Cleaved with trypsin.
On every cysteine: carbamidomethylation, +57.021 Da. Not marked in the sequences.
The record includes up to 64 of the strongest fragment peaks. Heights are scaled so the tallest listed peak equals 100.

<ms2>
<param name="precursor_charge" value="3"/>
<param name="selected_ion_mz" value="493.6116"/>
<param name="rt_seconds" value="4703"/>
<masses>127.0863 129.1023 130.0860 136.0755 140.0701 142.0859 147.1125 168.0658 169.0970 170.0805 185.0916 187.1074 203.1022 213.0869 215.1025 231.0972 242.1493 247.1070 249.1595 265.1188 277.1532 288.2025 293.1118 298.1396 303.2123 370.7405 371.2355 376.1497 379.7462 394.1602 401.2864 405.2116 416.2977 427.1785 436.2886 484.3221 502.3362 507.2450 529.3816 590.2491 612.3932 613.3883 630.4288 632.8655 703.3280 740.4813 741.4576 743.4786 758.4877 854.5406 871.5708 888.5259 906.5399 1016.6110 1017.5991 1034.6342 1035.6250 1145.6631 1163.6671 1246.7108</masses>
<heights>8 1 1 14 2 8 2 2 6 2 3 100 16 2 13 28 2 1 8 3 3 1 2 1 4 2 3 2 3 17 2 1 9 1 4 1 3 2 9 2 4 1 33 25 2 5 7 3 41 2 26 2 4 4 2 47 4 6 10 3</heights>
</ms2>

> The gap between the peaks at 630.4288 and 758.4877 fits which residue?
The step is 128.0589; glutamine (Q) has residue mass 128.0586 and matches it.

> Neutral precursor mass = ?
With 1.00728 as the proton mass, (m/z − 1.00728) × 3 = 1477.813 Da.

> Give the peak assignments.
mz,ion
129.10,y(1)-H2O
130.09,y(1)-NH3
136.08,Imm-Y
147.11,y(1)
187.11,a(2)
203.10,TE-CO internal
213.09,TE-H2O internal
215.10,b(2)
231.10,TE internal
242.15,LQ internal
249.16,YL-CO internal
265.12,EY-CO internal
277.15,YL internal
293.11,EY internal
298.14,b(3)-H2O
303.21,y(2)
370.74,y(6)-H2O++
371.24,y(6)-NH3++
376.15,TEY-H2O internal
379.75,y(6)++
394.16,TEY internal
405.21,YLQ internal
416.30,y(3)
427.18,b(4)-H2O
436.29,y(7)++
484.32,TLLR internal
507.25,TEYL internal
529.38,y(4)
590.25,b(5)-H2O
630.43,y(5)
632.87,y(10)++
703.33,b(6)-H2O
740.48,y(6)-H2O
741.46,y(6)-NH3
758.49,y(6)
854.54,y(7)-NH3
871.57,y(7)
1017.60,y(8)-NH3
1034.63,y(8)
1145.66,y(9)-H2O
1163.67,y(9)
1246.71,y(10)-H2O

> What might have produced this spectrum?
1) DVTEYLQTLLRK (very strong, 99%)

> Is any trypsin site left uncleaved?
1: after R11.

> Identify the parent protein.
Actin-like protein (SMACR_07827, A0A8S8ZSI6), residues 187 to 198.

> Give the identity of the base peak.
The signal at m/z 187.1074 corresponds to a(2), namely the first 2 residues (DV), charge 1+, minus CO.